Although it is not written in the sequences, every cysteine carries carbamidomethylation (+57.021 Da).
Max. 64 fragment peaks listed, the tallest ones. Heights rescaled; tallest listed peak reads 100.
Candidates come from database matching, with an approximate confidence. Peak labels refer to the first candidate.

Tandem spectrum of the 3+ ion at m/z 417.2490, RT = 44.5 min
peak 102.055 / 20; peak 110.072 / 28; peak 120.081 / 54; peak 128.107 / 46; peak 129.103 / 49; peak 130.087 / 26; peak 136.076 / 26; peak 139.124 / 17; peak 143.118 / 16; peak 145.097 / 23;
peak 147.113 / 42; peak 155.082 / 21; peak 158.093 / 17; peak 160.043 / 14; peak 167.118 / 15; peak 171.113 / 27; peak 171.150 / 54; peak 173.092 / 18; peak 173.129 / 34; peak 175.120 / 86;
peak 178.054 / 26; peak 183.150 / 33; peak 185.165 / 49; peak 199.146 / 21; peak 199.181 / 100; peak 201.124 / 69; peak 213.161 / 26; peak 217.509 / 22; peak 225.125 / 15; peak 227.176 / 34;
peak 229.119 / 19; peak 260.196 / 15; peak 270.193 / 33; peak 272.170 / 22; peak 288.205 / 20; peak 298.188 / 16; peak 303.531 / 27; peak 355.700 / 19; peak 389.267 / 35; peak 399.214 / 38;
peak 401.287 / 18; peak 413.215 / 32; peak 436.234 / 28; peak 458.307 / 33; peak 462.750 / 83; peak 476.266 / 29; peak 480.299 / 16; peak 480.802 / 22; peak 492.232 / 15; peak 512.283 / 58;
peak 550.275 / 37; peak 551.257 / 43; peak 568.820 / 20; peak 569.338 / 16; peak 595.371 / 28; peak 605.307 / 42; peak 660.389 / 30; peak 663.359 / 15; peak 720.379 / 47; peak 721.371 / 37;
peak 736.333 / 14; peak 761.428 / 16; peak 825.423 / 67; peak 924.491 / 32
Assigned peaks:
175.12 y1
458.31 y4
595.37 y5
298.19 y5^2
355.70 y6^2
825.42 y7
413.22 y7^2
924.49 y8
462.75 y8^2
512.28 y9^2
568.82 y10^2
227.18 b2
158.09 y1-17
199.18 a2
110.07 imm. H
Putative peptide: ILVVDDHAIVR (confident)
PTMs: none; Molecular formula: C56H96N16O16; Theoretical neutral mass: 1248.7190 Da; Source protein: Response regulator transcription factor (KB449_04010, A0ABT6TCR6); Protein positions: 4-14; Precursor neutral mass: 1248.725 Da

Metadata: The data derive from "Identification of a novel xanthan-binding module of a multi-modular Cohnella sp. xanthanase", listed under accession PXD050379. The analysed material came from Cohnella sp. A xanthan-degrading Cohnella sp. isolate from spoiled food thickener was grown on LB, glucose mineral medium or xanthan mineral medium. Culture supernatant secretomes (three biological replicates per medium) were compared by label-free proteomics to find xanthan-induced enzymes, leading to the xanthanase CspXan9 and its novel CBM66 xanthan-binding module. Sample details: strain: 56 VKM B-36720; genome: JAZDQE000000000; material: culture supernatant (secretome); extract: in-gel tryptic digest. Enzyme: trypsin. Peptides were fragmented with HCD and the spectra were recorded on Q Exactive HF.